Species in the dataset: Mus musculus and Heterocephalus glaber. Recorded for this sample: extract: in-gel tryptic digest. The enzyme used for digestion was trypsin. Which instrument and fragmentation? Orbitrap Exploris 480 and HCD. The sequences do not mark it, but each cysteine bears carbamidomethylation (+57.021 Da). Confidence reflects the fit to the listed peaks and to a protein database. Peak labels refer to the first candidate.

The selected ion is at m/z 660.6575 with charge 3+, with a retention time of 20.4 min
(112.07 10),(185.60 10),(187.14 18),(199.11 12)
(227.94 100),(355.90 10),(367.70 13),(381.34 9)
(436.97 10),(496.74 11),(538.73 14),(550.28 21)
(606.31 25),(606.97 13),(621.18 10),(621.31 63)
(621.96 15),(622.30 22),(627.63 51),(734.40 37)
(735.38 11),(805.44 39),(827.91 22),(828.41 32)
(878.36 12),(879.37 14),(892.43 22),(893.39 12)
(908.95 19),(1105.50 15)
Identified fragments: 367.70 [y6++], 550.28 [y4], 621.31 [y5], 734.40 [y6], 805.44 [y7], 827.91 [y15++], 892.43 [y16++]
Suggested sequence: VPESTKAEM[Oxidation]DAAIASCKR
Chance of being right: 0.90
Mods: oxidation on M9; Molecular formula: C80H138N24O30S2; Monoisotopic mass: 1978.9452 Da; Mass error: +2.8 ppm; Share of listed intensity explained: 32%; Bonds covered: 6 of 17; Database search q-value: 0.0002; Measured neutral mass: 1978.951 Da; Residues whose order the peaks leave open: V1-P2, S4-A11, S15-R18